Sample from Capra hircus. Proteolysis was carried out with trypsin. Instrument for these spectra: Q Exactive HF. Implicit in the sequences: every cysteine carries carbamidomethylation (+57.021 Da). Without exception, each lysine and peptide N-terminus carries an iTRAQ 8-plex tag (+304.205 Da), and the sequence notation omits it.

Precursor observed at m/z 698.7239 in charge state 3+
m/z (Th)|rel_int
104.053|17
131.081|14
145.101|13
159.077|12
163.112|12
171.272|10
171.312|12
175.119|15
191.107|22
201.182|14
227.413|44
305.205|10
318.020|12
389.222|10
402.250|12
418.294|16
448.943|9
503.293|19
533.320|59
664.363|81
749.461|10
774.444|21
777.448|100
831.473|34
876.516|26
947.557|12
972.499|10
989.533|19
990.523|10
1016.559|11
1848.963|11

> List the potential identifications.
{"LDMLVASAGTGGTITGVAR": "firm"}

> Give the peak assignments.
175.119 is y1; 402.250 is y4; 503.293 is y5; 774.444 is y8; 831.473 is y9; 989.533 is y11; 418.294 is b1; 533.320 is b2; 664.363 is b3; 777.448 is b4; 876.516 is b5; 947.557 is b6; 972.499 is y11-NH3; 1016.559 is b7-H2O; 131.081 is internal AS-CO; 159.077 is internal AS; 104.053 is imm. M

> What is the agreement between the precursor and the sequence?
Calculation gives m/z 698.7225, hence an error of +2.0 ppm.